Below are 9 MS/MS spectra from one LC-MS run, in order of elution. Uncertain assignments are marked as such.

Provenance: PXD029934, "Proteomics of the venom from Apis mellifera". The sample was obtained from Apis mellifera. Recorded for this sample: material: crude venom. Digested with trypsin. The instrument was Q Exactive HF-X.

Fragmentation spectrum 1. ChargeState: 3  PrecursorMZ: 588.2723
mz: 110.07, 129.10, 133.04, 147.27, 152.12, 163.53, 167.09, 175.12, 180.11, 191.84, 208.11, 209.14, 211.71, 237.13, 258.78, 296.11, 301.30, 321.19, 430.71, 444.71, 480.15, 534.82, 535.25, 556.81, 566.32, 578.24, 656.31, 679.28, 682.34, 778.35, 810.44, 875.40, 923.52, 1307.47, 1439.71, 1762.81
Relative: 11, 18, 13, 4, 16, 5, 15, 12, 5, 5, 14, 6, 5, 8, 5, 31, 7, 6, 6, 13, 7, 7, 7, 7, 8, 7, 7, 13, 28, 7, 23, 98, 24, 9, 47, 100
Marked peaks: {"y1+": 175.12, "y5+": 578.24, "y6+": 679.28, "y7+": 778.35, "y8+": 875.40, "y9++": 535.25, "y11++": 656.31, "y12+": 1439.71, "b6++": 444.71, "a1+": 133.04, "a2+": 296.11, "H immonium": 110.07}
Shortlist:
* C(+57.02)YKLEH(+57.02)PVTGC(+57.02)GER, 70%

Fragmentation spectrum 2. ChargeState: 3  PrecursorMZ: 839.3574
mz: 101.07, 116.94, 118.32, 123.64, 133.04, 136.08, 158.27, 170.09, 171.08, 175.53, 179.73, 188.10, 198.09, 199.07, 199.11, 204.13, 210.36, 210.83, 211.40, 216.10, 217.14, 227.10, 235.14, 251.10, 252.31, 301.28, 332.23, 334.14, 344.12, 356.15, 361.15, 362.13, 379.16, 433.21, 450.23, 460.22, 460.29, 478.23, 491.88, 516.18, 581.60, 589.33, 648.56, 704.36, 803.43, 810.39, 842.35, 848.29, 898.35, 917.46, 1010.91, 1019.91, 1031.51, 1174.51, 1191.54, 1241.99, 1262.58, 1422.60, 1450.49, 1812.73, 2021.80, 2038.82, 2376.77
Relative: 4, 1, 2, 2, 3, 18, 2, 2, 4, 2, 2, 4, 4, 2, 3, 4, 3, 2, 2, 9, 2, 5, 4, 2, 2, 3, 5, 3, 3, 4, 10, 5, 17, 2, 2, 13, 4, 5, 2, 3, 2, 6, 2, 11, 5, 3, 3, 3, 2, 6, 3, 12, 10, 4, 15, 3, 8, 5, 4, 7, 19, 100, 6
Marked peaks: {"y1+": 204.13, "y2+": 332.23, "y3+": 460.29, "y4+": 589.33, "y5+": 704.36, "y6+": 803.43, "y7+": 917.46, "y8+": 1031.51, "y9+": 1191.54, "y10+": 1262.58, "y11+": 1422.60, "y13++": 842.35, "y16+": 2038.82, "y16++": 1019.91, "b2+": 216.10, "b3+": 379.16, "b4+": 478.23, "y7-H2O++": 450.23, "y9-NH3+": 1174.51, "y14-NH3++": 898.35, "y16-NH3+": 2021.80, "y16-H2O++": 1010.91, "b2-H2O+": 198.09, "b2-NH3+": 199.07, "b3-H2O+": 361.15, "b3-NH3+": 362.13, "b4-H2O+": 460.22, "a1+": 101.07, "a2+": 188.10, "internal PE-CO": 199.11, "internal PE": 227.10, "internal SY": 251.10, "internal PEE": 356.15, "internal PEEC(+57.02)": 516.18, "C(cam) immonium": 133.04, "Y immonium": 136.08}
Shortlist:
* QSYVPEEC(+57.02)TC(+57.02)AC(+57.02)NNVDEQKK(+57.02), 45%
* QSYVPEEC(+57.02)TC(+57.02)AC(+57.02)NNVDEQK(+57.02)K, 25%
Too few site-determining ions to place the modification firmly.

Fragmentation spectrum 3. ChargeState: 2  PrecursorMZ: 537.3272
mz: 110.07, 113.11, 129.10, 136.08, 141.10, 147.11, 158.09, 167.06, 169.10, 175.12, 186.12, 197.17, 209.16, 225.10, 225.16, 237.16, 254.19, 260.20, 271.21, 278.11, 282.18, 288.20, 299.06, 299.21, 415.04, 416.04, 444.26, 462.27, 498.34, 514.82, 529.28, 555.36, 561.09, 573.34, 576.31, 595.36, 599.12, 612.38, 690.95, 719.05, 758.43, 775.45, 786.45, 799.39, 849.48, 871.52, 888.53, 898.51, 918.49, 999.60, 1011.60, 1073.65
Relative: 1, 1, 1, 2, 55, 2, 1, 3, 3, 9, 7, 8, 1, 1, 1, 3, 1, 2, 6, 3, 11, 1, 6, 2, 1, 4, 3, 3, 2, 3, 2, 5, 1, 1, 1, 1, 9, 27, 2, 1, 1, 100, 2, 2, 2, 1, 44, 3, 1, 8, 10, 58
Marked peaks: {"y1+": 175.12, "y2+": 288.20, "y4+": 498.34, "y5+": 555.36, "y6+": 612.38, "y7+": 775.45, "y8+": 888.53, "b2+": 299.21, "b3+": 462.27, "b5+": 576.31, "b7+": 786.45, "y1-NH3+": 158.09, "y6-NH3+": 595.36, "y7-NH3+": 758.43, "b2-NH3+": 282.18, "b3-H2O+": 444.26, "a2+": 271.21, "p+": 1073.65, "internal YGG": 278.11, "Y immonium": 136.08}
Shortlist:
* K(+57.02)LYGGPLLR, 65%
* (+57.02)-KLYGGPLLR, 25%
Too few site-determining ions to place the modification firmly.

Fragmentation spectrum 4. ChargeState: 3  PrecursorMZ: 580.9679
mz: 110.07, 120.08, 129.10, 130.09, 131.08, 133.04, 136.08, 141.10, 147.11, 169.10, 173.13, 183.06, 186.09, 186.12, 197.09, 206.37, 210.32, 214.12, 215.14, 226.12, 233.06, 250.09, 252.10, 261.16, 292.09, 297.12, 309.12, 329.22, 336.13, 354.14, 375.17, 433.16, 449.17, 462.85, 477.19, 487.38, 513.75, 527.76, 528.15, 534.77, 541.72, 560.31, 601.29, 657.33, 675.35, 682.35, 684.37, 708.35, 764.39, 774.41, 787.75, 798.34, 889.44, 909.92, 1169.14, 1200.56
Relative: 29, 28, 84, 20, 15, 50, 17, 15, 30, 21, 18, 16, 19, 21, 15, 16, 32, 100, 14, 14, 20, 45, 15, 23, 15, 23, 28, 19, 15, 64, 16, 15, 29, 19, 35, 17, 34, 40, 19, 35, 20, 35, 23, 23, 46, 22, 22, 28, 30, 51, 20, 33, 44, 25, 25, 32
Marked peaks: {"y5+": 560.31, "y6+": 675.35, "y7+": 774.41, "y8+": 889.44, "y9++": 513.75, "y11+": 1200.56, "y12++": 657.33, "y14++": 764.39, "b2+": 214.12, "b2-NH3+": 197.09, "a2+": 186.12, "H immonium": 110.07}
Shortlist:
* VNITLSSHDVN(+0.98)GLSQR, 99%
Modified residues: deamidation on N11; Bonds covered: 8 of 15; Residues whose order the peaks leave open: V1-N2, I3-T4, G12-R16

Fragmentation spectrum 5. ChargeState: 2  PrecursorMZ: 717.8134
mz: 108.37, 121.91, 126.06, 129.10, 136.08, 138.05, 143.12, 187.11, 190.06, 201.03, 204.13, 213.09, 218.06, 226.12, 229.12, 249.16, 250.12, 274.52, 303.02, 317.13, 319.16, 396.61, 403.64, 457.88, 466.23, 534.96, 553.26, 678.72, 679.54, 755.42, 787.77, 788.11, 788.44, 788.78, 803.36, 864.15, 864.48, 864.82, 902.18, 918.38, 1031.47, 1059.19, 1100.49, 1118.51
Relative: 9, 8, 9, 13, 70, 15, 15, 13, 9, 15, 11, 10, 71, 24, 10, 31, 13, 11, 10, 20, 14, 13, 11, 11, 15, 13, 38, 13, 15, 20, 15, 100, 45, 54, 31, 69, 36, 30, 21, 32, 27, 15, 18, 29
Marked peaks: {"y1+": 204.13, "y2+": 319.16, "y3+": 466.23, "y4+": 553.26, "y6+": 803.36, "y7+": 918.38, "y8+": 1031.47, "y9+": 1118.51, "b2+": 218.06, "b3+": 317.13, "y1-NH3+": 187.11, "y9-H2O+": 1100.49, "a2+": 190.06, "Y immonium": 136.08}
Shortlist:
* GC(+57.02)VSLDSYSFDK(+57.02), 60%
* GC(+57.02)VSLDSYSFD(+57.02)K, 10%
Too few site-determining ions to place the modification firmly.

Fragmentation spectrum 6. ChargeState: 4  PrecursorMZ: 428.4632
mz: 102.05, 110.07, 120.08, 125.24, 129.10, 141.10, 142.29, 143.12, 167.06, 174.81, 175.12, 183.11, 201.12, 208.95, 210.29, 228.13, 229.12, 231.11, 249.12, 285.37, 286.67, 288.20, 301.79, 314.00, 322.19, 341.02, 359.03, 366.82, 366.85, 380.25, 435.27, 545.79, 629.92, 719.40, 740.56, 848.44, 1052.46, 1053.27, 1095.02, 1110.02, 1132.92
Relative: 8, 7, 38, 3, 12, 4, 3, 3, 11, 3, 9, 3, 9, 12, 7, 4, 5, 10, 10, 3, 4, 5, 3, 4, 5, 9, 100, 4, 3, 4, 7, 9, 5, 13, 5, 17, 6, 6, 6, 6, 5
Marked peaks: {"y1+": 175.12, "y2+": 322.19, "y3+": 435.27, "y4++": 286.67, "y5+": 719.40, "y6+": 848.44, "y8++": 545.79, "b2+": 229.12, "a2+": 201.12, "E immonium": 102.05, "H immonium": 110.07, "F immonium": 120.08}
Shortlist:
* VEFEDNKEFHLFR selected as M+1, 99%
Modified residues: none; Bonds covered: 8 of 12; Protein match: 10 kDa heat shock protein, mitochondrial (552531, A0A7M7RB30); Residues whose order the peaks leave open: V1-E2, F3-D5, N6-K7

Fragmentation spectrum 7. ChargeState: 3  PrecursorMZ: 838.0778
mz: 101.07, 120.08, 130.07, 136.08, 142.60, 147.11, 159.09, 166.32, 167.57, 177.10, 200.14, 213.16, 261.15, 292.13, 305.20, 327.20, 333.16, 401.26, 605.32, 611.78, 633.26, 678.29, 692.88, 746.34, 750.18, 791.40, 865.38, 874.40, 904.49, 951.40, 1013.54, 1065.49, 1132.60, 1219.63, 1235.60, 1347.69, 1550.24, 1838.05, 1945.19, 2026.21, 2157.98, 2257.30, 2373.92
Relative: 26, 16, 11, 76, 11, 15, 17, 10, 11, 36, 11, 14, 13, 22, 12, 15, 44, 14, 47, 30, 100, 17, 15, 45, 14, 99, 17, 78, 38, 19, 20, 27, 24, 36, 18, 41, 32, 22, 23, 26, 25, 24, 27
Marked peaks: {"y1+": 147.11, "y6+": 605.32, "y7+": 791.40, "y8+": 904.49, "y10+": 1132.60, "y11+": 1219.63, "y13+": 1347.69, "b2+": 333.16, "b5+": 633.26, "b6+": 746.34, "b7+": 874.40, "y2-H2O+": 200.14, "a1+": 177.10, "internal QY": 292.13, "Q immonium": 101.07, "F immonium": 120.08, "Y immonium": 136.08, "W immonium": 159.09}
Shortlist:
* (+57.02)-FQANDIQYQGASDILWTQASAK, 75%

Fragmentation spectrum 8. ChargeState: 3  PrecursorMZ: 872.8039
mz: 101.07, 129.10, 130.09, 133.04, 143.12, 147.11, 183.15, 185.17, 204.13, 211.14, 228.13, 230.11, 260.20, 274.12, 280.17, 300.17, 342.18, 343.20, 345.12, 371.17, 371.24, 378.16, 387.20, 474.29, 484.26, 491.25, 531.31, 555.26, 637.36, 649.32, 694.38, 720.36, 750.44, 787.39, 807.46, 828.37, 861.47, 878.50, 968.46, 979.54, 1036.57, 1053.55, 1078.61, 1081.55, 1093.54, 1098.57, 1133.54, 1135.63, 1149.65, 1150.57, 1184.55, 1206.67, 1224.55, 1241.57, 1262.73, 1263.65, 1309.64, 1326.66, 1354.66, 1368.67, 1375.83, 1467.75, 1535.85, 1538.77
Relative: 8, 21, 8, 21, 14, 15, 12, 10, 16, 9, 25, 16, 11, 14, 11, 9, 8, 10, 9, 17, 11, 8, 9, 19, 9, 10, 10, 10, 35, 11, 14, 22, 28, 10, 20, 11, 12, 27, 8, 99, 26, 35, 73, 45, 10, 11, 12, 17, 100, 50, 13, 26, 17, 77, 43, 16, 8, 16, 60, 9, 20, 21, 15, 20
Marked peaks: {"y1+": 147.11, "y2+": 260.20, "y4+": 474.29, "y5+": 637.36, "y6+": 750.44, "y7+": 878.50, "y8+": 979.54, "y9+": 1078.61, "y10+": 1149.65, "y11+": 1262.73, "y12+": 1375.83, "y13+": 1535.85, "b2+": 228.13, "b3+": 342.18, "b8+": 968.46, "b9+": 1081.55, "b10+": 1241.57, "b11+": 1354.66, "b12+": 1467.75, "b13+": 1538.77, "y1-H2O+": 129.10, "y1-NH3+": 130.09, "y7-NH3+": 861.47, "b10-NH3+": 1224.55, "a9+": 1053.55, "a11+": 1326.66, "internal PL-CO": 183.15, "internal PL": 211.14, "internal TQ": 230.11, "internal LC(+57.02)": 274.12, "internal NK(+57.02)": 300.17, "internal TQI": 343.20, "internal PSC(+57.02)": 345.12, "internal C(+57.02)PL": 371.17, "internal YDV": 378.16, "internal LC(+57.02)L": 387.20, "internal PLC(+57.02)L": 484.26, "internal IYDV": 491.25, "internal PSC(+57.02)PL": 555.26, "Q immonium": 101.07, "C(cam) immonium": 133.04}
Shortlist:
* VQNK(+57.02)PSC(+57.02)PLC(+57.02)LLAVTQIYDVIK, 70%

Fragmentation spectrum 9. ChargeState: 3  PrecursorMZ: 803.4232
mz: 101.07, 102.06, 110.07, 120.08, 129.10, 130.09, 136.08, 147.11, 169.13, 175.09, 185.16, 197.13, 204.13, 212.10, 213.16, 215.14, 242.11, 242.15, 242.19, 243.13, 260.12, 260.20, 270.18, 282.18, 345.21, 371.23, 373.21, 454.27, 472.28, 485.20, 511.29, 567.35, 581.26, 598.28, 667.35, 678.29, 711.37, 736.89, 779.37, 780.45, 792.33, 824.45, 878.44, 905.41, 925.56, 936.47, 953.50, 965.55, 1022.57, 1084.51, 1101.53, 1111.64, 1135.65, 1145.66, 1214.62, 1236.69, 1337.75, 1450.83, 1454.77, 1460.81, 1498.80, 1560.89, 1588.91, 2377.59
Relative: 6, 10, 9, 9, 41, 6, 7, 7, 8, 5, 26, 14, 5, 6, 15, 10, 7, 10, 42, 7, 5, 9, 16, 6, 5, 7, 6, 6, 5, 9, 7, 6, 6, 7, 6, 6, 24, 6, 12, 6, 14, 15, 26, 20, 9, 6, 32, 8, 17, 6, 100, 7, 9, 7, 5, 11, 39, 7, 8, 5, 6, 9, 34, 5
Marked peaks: {"y1+": 147.11, "y5+": 678.29, "y6+": 792.33, "y7+": 905.41, "y9+": 1101.53, "y10+": 1214.62, "b2+": 212.10, "b5+": 485.20, "b6+": 598.28, "b7+": 711.37, "b8+": 824.45, "b9+": 953.50, "y1-H2O+": 129.10, "y1-NH3+": 130.09, "y9-NH3+": 1084.51, "internal PVINNE": 667.35, "Q immonium": 101.07, "E immonium": 102.06}
Shortlist:
* (+57.02)-GPASDILLEIQLPVINNEQC(+57.02)K, 55%
* GPASD(+57.02)ILLEIQLPVINNEQC(+57.02)K, 5%
Too few site-determining ions to place the modification firmly.